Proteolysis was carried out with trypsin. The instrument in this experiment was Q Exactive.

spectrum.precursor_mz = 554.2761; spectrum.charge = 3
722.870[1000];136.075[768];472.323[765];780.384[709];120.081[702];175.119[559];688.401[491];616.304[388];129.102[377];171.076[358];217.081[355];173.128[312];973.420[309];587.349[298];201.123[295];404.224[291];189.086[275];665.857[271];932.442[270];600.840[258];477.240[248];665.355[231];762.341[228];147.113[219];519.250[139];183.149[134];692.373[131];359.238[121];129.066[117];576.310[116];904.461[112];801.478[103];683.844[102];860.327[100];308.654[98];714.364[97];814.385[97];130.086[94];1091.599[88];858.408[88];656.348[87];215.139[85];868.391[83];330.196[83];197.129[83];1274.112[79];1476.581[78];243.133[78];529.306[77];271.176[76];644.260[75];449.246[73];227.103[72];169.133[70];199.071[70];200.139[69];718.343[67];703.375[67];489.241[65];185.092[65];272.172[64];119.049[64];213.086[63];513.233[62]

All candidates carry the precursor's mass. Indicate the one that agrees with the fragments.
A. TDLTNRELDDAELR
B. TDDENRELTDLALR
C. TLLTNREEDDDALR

Answer: B, TDDENRELTDLALR. Compare the matched b and y ions: 5 for A, 13 for B and 4 for C.

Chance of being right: 0.99
Fragment matches: y1 = 175.119, y3 = 359.238, y4 = 472.323, y5 = 587.349, y6 = 688.401, y7 = 801.478, y10^2 = 600.840, y11^2 = 665.355, y12^2 = 722.870, y13^2 = 780.384, b2 = 217.081, b7 = 860.327, b8 = 973.420, y2-NH3 = 271.176, y11-H2O^2 = 656.348, y12-NH3^2 = 714.364, b2-H2O = 199.071, a2 = 189.086, int LT-H2O = 197.129, int LT = 215.139, int EL = 243.133, y11^2 M+1 = 665.857